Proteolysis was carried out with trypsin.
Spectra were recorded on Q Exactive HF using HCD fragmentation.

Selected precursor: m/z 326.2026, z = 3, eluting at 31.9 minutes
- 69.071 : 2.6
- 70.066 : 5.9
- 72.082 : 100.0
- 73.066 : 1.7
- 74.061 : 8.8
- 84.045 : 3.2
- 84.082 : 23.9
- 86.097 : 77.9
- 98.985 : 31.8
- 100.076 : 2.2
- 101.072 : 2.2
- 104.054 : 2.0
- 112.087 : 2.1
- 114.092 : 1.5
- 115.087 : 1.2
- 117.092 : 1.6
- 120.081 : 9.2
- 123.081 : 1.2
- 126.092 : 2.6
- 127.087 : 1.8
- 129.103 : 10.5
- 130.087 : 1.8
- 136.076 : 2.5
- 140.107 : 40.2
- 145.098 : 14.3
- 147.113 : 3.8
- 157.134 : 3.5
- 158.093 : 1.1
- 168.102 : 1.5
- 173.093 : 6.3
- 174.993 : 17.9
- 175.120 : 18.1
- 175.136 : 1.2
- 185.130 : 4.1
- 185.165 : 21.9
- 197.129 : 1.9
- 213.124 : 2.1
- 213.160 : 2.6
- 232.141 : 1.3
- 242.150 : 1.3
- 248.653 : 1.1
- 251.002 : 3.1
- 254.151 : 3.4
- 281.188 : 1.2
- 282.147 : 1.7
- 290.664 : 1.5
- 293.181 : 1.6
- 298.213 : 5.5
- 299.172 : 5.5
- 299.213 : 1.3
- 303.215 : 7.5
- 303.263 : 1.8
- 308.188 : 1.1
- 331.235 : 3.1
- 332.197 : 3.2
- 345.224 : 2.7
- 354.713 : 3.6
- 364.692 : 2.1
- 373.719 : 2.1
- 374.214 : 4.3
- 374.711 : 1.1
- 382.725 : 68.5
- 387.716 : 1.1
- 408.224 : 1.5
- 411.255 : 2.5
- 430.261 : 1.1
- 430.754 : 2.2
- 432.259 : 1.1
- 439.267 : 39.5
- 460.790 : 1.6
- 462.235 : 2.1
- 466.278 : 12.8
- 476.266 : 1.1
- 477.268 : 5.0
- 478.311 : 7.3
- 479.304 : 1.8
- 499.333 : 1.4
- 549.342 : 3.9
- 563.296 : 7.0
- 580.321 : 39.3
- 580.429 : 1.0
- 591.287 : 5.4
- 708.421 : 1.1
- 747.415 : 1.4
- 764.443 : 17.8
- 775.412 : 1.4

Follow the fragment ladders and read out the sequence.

In neutral form, the 3+ precursor at m/z 326.2026 has a mass of 975.586 Da.

The y series is read from the C-terminus and starts from water plus a proton (19.018):
y1 175.120: +156.102 = R
y2 303.215: +128.095 = K
y3 466.278: +163.063 = Y
y4 580.321: +114.043 = N
y? 764.443: +184.122 = a gap (could be A + L/I, in either order)
Delta mass, final y ion to intact peptide (MH+): 212.15 = a gap (could be L/I + V, in either order)

Partial sequence: [gap 212.15][gap 184.122]NYKR.

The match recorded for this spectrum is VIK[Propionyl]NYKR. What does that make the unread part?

VI weighs 212.152, for the gap of 212.15.
K[Propionyl] weighs 184.121, for the gap of 184.122.
The peptide's calculated mass is 975.587 Da.

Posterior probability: 0.90
Peak labels: [(72.082, "imm V"), (84.082, "imm K-NH3"), (86.097, "imm L/I"), (112.087, "imm R-NH3"), (136.076, "imm Y"), (158.093, "y1-NH3"), (175.120, "y1"), (185.165, "a2"), (213.160, "b2"), (290.664, "y4 2+"), (293.181, "y6 3+"), (298.213, "internal IK[Propionyl]"), (299.172, "internal K[Propionyl]N"), (303.215, "y2"), (374.214, "y5-NH3 2+"), (382.725, "y5 2+"), (430.754, "y6-NH3 2+"), (439.267, "y6 2+"), (462.235, "internal K[Propionyl]NY"), (466.278, "y3"), (563.296, "y4-NH3"), (580.321, "y4"), (747.415, "y5-NH3"), (764.443, "y5")]